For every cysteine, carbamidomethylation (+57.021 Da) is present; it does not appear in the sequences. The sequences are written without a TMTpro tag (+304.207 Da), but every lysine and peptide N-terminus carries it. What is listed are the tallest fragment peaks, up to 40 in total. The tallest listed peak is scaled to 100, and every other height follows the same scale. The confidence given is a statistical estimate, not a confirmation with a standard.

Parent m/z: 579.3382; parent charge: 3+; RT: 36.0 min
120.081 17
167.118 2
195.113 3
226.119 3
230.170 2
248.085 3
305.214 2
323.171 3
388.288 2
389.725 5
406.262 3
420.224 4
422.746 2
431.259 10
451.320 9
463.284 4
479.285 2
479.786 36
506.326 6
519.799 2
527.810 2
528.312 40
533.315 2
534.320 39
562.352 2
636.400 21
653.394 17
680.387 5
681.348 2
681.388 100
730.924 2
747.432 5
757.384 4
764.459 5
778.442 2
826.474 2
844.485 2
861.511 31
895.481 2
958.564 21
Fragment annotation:
451.32 y1
636.40 y3
764.46 y4
861.51 y5
431.26 y5^2
958.56 y6
479.79 y6^2
528.31 y7^2
406.26 b1
463.28 b2
534.32 b3
681.39 b4
778.44 b5
562.35 y2-NH3
747.43 y4-NH3
844.49 y5-NH3
422.75 y5-NH3^2
519.80 y7-NH3^2
506.33 a3
653.39 a4
167.12 internal PP-CO
195.11 internal PP
226.12 internal PQ
323.17 internal PPQ
420.22 internal PPPQ
120.08 imm F
305.21 cleaved tag
Assignment: TGAFPPPQGQK
Confidence: very strong
Not ruled out: none close
Mods: only the fixed ones; Molecular formula: C67[13C]14H128N16[15N]4O21; Theoretical neutral mass: 1734.9914 Da; Intensity explained: 92%; Bonds covered: 9 of 10; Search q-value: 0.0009; From protein: Acyl-CoA:lysophosphatidylglycerol acyltransferase 1 (Lpgat1, Q91YX5); Species: Mus musculus

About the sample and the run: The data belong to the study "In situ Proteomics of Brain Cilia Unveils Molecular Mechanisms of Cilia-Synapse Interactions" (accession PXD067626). Species of origin: Mus musculus. The digesting enzyme was trypsin. Fragmented using HCD.